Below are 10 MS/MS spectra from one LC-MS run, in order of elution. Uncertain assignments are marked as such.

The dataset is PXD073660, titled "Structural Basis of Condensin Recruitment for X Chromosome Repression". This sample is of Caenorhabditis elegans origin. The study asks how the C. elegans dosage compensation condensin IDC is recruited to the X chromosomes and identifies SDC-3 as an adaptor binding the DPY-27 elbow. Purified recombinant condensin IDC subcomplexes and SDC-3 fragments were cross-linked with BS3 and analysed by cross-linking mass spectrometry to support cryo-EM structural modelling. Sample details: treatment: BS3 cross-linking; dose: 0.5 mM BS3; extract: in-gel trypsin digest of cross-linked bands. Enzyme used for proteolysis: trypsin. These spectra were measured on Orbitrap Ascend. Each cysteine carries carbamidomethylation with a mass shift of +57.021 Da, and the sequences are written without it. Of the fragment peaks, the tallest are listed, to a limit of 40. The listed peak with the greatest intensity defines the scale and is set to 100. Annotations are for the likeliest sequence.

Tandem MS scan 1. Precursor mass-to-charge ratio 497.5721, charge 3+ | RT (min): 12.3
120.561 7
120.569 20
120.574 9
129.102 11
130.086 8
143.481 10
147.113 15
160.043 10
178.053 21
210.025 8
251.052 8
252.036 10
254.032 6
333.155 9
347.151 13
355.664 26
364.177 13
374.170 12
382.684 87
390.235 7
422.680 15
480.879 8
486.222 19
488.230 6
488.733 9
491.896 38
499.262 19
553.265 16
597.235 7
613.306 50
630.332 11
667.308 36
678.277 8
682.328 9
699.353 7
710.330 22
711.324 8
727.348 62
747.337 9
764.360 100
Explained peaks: no assignments
Sequence: none found

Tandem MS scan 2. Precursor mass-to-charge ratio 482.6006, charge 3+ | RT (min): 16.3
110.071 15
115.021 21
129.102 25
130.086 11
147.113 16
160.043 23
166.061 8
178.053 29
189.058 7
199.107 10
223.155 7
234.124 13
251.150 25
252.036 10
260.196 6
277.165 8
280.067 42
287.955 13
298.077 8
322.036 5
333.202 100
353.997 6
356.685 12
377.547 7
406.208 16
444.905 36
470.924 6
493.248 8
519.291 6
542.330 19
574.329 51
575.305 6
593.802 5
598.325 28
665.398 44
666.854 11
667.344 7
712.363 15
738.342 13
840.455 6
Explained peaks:
444.905 → y11(3+)
598.325 → y10(2+)
129.102 → y1-H2O
251.150 → b2
147.113 → y1
110.071 → imm(H)
712.363 → y6
356.685 → y6(2+)
130.086 → y1-NH3
666.854 → y11(2+)
493.248 → b4
223.155 → a2
575.305 → y5
840.455 → y7
Sequence: LHNQIKHLEGEK
Reliability: almost certain
Close rivals: none

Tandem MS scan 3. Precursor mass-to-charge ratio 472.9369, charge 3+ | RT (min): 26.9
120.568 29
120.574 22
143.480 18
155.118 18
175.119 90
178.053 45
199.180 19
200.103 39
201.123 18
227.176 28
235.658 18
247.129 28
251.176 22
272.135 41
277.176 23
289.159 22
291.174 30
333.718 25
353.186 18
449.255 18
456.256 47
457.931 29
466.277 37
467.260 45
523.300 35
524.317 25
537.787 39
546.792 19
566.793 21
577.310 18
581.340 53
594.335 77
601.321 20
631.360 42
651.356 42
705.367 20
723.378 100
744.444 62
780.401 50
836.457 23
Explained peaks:
723.378 → y5
175.119 → y1
581.340 → b5
467.260 → precursor-NH3(3+)
291.174 → b5(2+)
836.457 → y6
705.367 → y5-H2O
353.186 → y5-H2O(2+)
Sequence: TLHKTLKEYQR
Reliability: less likely
Close rivals: TLHKTLEKYQR (less likely)
Two adjacent residues could be the other way round.

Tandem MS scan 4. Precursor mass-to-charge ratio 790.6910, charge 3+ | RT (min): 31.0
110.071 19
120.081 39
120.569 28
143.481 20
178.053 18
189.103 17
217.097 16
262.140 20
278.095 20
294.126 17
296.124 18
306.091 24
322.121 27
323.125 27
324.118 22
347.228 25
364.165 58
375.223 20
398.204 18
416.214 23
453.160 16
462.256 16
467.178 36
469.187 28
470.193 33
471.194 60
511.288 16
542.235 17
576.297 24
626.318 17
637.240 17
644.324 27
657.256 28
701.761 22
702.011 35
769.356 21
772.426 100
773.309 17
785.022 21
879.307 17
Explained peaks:
347.228 → y3
701.761 → b11(2+)
785.022 → precursor-NH3(3+)
769.356 → precursor-CH4SO(3+)
110.071 → imm(H)
879.307 → b7
637.240 → b10(2+)
Sequence: M[Oxidation]EESRDDQHEEAALSAAHLSK
Reliability: about even
Close rivals: none

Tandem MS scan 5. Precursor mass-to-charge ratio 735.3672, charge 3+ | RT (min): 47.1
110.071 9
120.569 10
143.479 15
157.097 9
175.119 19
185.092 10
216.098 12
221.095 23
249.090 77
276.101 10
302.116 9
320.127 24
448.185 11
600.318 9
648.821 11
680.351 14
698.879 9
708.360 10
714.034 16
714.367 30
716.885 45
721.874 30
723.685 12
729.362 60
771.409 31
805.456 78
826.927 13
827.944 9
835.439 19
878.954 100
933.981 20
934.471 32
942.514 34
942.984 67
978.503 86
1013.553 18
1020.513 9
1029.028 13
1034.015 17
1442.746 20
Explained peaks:
878.954 → y14(2+)
978.503 → y16(2+)
249.090 → b2
942.984 → y15(2+)
729.362 → precursor-H2O(3+)
934.471 → y15-NH3(2+)
771.409 → y12(2+)
721.874 → y11(2+)
714.367 → precursor-CH4SO(3+) 13C
320.127 → b3
221.095 → a2
1442.746 → y11
933.981 → y15-H2O(2+)
835.439 → y13(2+)
175.119 → y1
714.034 → precursor-CH4SO(3+)
826.927 → y13-NH3(2+)
1029.028 → y17(2+)
448.185 → b4
185.092 → b2-CH4SO
110.071 → imm(H)
1020.513 → y17-NH3(2+)
302.116 → b3-H2O
Sequence: M[Oxidation]TAQSQVSWAHPEYIKRR
Reliability: highly likely
Close rivals: none

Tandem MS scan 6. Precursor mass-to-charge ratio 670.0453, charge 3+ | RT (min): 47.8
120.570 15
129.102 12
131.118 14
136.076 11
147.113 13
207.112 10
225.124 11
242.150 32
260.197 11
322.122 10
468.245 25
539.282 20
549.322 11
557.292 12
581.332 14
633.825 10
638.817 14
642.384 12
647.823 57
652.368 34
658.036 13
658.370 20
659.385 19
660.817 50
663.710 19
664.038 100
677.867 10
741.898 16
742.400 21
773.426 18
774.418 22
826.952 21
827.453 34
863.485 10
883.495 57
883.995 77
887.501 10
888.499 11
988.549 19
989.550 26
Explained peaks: no assignments
Sequence: no confident match

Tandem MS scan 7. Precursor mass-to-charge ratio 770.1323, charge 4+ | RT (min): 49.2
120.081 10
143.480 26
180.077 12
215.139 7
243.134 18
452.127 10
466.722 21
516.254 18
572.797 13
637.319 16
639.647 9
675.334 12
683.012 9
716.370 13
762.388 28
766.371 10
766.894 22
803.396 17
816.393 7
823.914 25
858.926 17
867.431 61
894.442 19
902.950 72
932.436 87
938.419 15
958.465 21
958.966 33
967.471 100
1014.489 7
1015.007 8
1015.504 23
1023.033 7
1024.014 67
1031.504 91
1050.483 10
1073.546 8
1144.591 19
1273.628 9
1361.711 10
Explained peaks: no assignments
Sequence: unknown

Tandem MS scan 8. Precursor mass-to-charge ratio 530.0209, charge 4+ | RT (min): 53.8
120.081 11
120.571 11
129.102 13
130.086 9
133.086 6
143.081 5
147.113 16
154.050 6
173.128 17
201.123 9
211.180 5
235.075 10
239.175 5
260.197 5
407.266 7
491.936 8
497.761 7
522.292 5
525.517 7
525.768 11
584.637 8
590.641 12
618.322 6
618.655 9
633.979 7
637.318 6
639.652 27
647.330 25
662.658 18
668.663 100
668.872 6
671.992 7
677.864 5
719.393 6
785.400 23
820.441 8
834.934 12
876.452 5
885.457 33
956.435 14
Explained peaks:
668.663 → y17(3+)
885.457 → y15(2+)
639.652 → y16(3+)
785.400 → y13(2+)
173.128 → a2
147.113 → y1
956.435 → y8
129.102 → y1-H2O
590.641 → y15(3+)
834.934 → y14(2+)
120.081 → imm(F)
525.768 → precursor-NH3(4+)
235.075 → internal SM[Oxidation]
201.123 → b2
130.086 → y1-NH3
407.266 → y3
525.517 → precursor-H2O(4+)
637.318 → y5
876.452 → y15-H2O(2+)
522.292 → y4
260.197 → y2
Sequence: ISM[Oxidation]TVTDRIKGFDDDFIK
Reliability: almost certain
Close rivals: none

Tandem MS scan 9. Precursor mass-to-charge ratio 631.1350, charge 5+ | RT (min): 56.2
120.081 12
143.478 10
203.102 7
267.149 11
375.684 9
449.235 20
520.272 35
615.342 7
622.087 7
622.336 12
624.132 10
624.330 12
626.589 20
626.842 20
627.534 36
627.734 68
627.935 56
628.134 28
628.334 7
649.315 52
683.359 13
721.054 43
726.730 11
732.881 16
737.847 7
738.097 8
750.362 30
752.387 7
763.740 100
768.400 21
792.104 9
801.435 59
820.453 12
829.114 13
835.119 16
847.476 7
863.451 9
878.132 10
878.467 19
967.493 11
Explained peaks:
763.740 → b19(3+)
627.734 → precursor-NH3(5+)
801.435 → b20(3+)
627.935 → precursor-NH3(5+) 13C
649.315 → y6
721.054 → b18(3+)
627.534 → precursor-H2O(5+)
520.272 → y5
750.362 → y7
628.134 → precursor-NH3(5+) 13C2
768.400 → b13(2+)
449.235 → y4
878.467 → b22(3+) 13C
732.881 → b12(2+)
835.119 → b21(3+)
683.359 → b17(3+)
878.132 → b22(3+)
375.684 → y7(2+)
863.451 → y8
752.387 → y13(2+)
628.334 → precursor-NH3(5+) 13C3
Sequence: RPQIEAQQRELDALNRELQLTEASSQK
Reliability: highly likely
Close rivals: none

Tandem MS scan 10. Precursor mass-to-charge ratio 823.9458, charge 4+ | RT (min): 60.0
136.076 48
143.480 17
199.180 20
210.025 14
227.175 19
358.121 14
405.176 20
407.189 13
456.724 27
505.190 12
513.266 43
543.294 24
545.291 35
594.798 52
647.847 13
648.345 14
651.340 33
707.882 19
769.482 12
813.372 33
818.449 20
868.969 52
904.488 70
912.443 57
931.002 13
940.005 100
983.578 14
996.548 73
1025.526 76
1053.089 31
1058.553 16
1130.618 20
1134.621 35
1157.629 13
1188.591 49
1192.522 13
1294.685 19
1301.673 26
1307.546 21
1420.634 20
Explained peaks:
940.005 → y17(2+)
1025.526 → b9
996.548 → y18(2+)
904.488 → y16(2+)
912.443 → b8
868.969 → y15(2+)
594.798 → b10(2+)
1188.591 → b10
136.076 → imm(Y)
513.266 → b9(2+)
1134.621 → y20(2+)
813.372 → b7
651.340 → b11(2+)
1053.089 → y19(2+)
456.724 → b8(2+)
1301.673 → b11
199.180 → internal LL-CO
818.449 → y14(2+)
227.175 → internal LL
1294.685 → y11
707.882 → b12(2+)
1058.553 → y9
648.345 → y11(2+) 13C
407.189 → b7(2+)
931.002 → y17-H2O(2+)
647.847 → y11(2+)
1157.629 → y10
Sequence: DRPSVEEVIYLLAATELVHVDSDKNKVPR
Reliability: highly likely
Close rivals: none